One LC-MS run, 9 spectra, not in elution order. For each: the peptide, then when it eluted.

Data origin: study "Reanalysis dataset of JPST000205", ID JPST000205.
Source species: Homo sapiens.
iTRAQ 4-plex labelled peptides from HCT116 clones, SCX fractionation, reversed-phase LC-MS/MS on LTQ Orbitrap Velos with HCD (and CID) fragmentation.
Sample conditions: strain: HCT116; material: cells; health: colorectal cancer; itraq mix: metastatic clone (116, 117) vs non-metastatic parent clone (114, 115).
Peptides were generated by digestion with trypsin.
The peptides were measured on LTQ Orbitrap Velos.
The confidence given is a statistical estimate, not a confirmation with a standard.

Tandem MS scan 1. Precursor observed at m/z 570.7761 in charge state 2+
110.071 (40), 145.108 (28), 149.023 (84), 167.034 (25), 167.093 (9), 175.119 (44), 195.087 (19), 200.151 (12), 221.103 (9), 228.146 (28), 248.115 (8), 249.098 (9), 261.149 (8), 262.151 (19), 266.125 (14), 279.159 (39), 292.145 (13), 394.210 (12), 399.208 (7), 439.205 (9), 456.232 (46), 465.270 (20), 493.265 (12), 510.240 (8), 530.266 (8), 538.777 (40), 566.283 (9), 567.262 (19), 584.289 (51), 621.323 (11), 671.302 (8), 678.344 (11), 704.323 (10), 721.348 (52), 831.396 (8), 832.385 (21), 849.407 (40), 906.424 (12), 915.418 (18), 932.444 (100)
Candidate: [+144.1021]-M[+15.9949]QHQGHSR (confidence 0.99)
Interpreted peaks: 175.119 -> y_1; 262.151 -> y_2; 399.208 -> y_3; 456.232 -> y_4; 584.289 -> y_5; 721.348 -> y_6; 849.407 -> y_7; 292.145 -> b_1; 439.205 -> y_4-NH3; 566.283 -> y_5-H2O; 567.262 -> y_5-NH3; 704.323 -> y_6-NH3; 831.396 -> y_7-H2O; 832.385 -> y_7-NH3; 493.265 -> b_3-CH4SO; 621.323 -> b_4-CH4SO; 678.344 -> b_5-CH4SO; 538.777 -> prec-CH4SO 2+; 167.093 -> int(GH-CO); 195.087 -> int(GH); 266.125 -> int(QH); 110.071 -> imm. H; 145.108 -> intact tag
Retention time: 4.2 min

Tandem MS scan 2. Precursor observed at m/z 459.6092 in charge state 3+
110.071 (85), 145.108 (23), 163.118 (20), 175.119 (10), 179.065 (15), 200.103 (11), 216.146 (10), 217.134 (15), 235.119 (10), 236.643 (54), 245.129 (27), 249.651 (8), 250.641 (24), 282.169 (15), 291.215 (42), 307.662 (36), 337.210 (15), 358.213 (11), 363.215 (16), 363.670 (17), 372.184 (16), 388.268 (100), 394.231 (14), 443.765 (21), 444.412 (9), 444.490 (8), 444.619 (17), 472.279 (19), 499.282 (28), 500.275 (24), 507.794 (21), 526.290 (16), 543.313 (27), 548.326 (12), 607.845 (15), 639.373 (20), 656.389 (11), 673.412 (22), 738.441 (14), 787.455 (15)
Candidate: [+144.1021]-HPFIVNHPK[+144.1021] (confidence 0.99)
Interpreted peaks: 291.215 -> y_1; 388.268 -> y_2; 548.326 -> y_8 2+; 282.169 -> b_1; 526.290 -> b_3; 639.373 -> b_4; 738.441 -> b_5; 358.213 -> int(PFI); 110.071 -> imm. H
Retention time: 18.2 min

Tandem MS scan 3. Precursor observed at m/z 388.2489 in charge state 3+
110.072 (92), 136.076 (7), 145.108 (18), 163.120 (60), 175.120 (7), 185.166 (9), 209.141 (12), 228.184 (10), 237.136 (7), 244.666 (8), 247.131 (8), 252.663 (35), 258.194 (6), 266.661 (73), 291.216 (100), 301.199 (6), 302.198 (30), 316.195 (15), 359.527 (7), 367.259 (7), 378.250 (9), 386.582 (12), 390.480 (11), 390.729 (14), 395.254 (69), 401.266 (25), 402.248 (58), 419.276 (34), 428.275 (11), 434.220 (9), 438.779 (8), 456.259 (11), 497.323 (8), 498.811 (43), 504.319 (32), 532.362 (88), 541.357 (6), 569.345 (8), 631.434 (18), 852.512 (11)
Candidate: [+144.1021]-LHHVLQK[+144.1021] (confidence 0.99)
Interpreted peaks: 291.216 -> y_1; 419.276 -> y_2; 532.362 -> y_3; 631.434 -> y_4; 258.194 -> b_1; 395.254 -> b_2; 266.661 -> b_3 2+; 316.195 -> b_4 2+; 401.266 -> y_2-H2O; 402.248 -> y_2-NH3; 367.259 -> a_2; 504.319 -> a_3; 209.141 -> int(HV-CO); 237.136 -> int(HV); 110.072 -> imm. H; 145.108 -> intact tag
Retention time: 13.8 min

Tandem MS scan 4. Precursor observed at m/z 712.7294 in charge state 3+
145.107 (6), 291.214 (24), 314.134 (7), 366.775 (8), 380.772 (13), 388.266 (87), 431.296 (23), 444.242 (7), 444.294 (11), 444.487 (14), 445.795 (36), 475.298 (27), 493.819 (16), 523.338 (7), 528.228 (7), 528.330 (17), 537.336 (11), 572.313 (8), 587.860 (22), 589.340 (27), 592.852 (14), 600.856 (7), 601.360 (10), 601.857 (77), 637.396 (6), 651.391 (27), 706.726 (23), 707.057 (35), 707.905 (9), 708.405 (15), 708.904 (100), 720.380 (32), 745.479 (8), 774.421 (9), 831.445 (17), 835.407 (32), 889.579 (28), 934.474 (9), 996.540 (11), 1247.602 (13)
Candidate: [+144.1021]-K[+144.1021]K[+144.1021]AEPSEVDMNSPK[+144.1021] (confidence 0.99)
Interpreted peaks: 291.214 -> y_1; 388.266 -> y_2; 475.298 -> y_3; 589.340 -> y_4; 720.380 -> y_5; 835.407 -> y_6; 934.474 -> y_7; 1247.602 -> y_10; 380.772 -> b_3 2+; 889.579 -> b_4; 493.819 -> b_5 2+; 537.336 -> b_6 2+; 601.857 -> b_7 2+; 651.391 -> b_8 2+; 708.904 -> b_9 2+; 774.421 -> b_10 2+; 831.445 -> b_11 2+; 572.313 -> y_4-NH3; 528.330 -> b_6-H2O 2+; 592.852 -> b_7-H2O 2+; 706.726 -> prec-H2O 3+; 707.057 -> prec-NH3 3+; 314.134 -> int(EPS); 528.228 -> int(PSEVD); 145.107 -> intact tag
Retention time: 21.1 min

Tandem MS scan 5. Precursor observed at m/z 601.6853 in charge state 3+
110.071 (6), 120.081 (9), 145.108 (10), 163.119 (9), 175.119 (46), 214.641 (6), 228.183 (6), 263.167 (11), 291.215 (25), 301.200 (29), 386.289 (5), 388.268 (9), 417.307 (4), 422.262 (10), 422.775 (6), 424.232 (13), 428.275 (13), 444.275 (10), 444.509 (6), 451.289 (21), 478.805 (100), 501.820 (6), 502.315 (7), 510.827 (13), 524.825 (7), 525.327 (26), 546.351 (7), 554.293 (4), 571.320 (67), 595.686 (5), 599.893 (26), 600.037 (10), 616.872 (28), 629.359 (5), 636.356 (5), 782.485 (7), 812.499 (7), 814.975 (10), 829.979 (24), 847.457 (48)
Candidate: [+144.1021]-K[+144.1021]EWDLK[+144.1021]PIADR (confidence 0.99)
Interpreted peaks: 175.119 -> y_1; 571.320 -> y_5; 422.262 -> y_6 2+; 478.805 -> y_7 2+; 629.359 -> y_9 2+; 417.307 -> b_1; 546.351 -> b_2; 847.457 -> b_4; 424.232 -> b_4 2+; 616.872 -> b_6 2+; 814.975 -> b_10 2+; 554.293 -> y_5-NH3; 595.686 -> prec-H2O 3+; 386.289 -> int(LK[+144.1021])
Retention time: 44.1 min

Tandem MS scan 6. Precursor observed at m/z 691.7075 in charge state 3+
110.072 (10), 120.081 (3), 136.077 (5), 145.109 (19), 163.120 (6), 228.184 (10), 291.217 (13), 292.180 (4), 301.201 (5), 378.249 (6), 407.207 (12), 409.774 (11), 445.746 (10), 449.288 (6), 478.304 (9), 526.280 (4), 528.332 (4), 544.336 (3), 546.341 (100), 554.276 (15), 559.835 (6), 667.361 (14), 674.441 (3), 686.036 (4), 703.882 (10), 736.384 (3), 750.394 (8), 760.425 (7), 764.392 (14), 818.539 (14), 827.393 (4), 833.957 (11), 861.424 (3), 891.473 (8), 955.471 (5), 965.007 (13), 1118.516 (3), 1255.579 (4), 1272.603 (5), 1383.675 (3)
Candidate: [+144.1021]-FDFLC[+57.0215]QYHK[+144.1021]PASK[+144.1021] (confidence 0.99)
Interpreted peaks: 291.217 -> y_1; 378.249 -> y_2; 449.288 -> y_3; 546.341 -> y_4; 818.539 -> y_5; 409.774 -> y_5 2+; 478.304 -> y_6 2+; 559.835 -> y_7 2+; 703.882 -> y_9 2+; 760.425 -> y_10 2+; 833.957 -> y_11 2+; 891.473 -> y_12 2+; 292.180 -> b_1; 407.207 -> b_2; 554.276 -> b_3; 667.361 -> b_4; 827.393 -> b_5; 1118.516 -> b_7; 1255.579 -> b_8; 764.392 -> b_9 2+; 528.332 -> y_4-H2O; 526.280 -> a_3; 686.036 -> prec-NH3 3+; 110.072 -> imm. H; 120.081 -> imm. F; 136.077 -> imm. Y; 145.109 -> intact tag
Retention time: 61.1 min

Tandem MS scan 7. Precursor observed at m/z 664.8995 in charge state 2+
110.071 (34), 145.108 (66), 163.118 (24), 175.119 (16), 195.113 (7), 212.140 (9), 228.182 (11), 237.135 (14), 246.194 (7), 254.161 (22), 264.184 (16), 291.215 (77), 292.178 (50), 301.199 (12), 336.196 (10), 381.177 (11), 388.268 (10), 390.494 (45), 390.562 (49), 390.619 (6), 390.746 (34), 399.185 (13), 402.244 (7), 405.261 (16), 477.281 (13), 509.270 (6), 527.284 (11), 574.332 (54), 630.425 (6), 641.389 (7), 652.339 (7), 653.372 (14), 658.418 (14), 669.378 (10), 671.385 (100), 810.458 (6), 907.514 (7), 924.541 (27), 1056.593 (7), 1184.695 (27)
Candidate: [+144.1021]-FLPRPPGEK[+144.1021] (confidence 0.99)
Interpreted peaks: 291.215 -> y_1; 477.281 -> y_3; 574.332 -> y_4; 671.385 -> y_5; 336.196 -> y_5 2+; 924.541 -> y_7; 292.178 -> b_1; 405.261 -> b_2; 658.418 -> b_4; 402.244 -> y_2-H2O; 653.372 -> y_5-H2O; 810.458 -> y_6-NH3; 907.514 -> y_7-NH3; 641.389 -> b_4-NH3; 264.184 -> a_1; 630.425 -> a_4; 195.113 -> int(PP); 254.161 -> int(PR); 381.177 -> int(PPGE)
Retention time: 41.5 min

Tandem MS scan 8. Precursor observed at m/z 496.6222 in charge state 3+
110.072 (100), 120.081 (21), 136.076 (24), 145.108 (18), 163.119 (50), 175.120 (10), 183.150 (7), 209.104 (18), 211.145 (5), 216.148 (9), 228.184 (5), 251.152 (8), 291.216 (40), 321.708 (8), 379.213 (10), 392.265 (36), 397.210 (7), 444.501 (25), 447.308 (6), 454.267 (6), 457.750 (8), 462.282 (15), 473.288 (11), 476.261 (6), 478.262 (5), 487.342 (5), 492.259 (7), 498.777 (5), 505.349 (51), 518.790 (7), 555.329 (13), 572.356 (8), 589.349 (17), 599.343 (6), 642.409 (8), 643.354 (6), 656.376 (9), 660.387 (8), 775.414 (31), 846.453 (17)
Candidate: [+144.1021]-AYPLADAHLTK[+144.1021] (confidence 0.99)
Interpreted peaks: 291.216 -> y_1; 392.265 -> y_2; 505.349 -> y_3; 642.409 -> y_4; 321.708 -> y_4 2+; 555.329 -> y_9 2+; 216.148 -> b_1; 379.213 -> b_2; 476.261 -> b_3; 589.349 -> b_4; 660.387 -> b_5; 775.414 -> b_6; 846.453 -> b_7; 492.259 -> b_8 2+; 487.342 -> y_3-H2O; 183.150 -> int(PL-CO); 209.104 -> int(AH); 211.145 -> int(PL); 251.152 -> int(HL); 397.210 -> int(PLAD); 110.072 -> imm. H; 136.076 -> imm. Y
Retention time: 48.1 min

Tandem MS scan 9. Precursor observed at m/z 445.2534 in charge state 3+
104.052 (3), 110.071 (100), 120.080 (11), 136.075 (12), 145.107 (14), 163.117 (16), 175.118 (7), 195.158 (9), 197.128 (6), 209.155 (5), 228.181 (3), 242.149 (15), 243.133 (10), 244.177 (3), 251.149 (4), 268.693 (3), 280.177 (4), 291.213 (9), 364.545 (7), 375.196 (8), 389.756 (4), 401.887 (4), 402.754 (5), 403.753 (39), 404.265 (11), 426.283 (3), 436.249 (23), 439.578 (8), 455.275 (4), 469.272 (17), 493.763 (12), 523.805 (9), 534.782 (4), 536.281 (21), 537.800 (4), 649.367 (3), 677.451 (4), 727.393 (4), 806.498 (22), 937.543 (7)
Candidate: [+144.1021]-K[+144.1021]FLEMHQL (confidence 0.95)
Interpreted peaks: 209.155 -> b_1 2+; 677.451 -> b_3; 806.498 -> b_4; 403.753 -> b_4 2+; 937.543 -> b_5; 469.272 -> b_5 2+; 537.800 -> b_6 2+; 242.149 -> y_2-H2O; 243.133 -> y_2-NH3; 439.578 -> prec-NH3 3+; 104.052 -> imm. M; 110.071 -> imm. H; 120.080 -> imm. F; 145.107 -> intact tag
Retention time: 56.2 min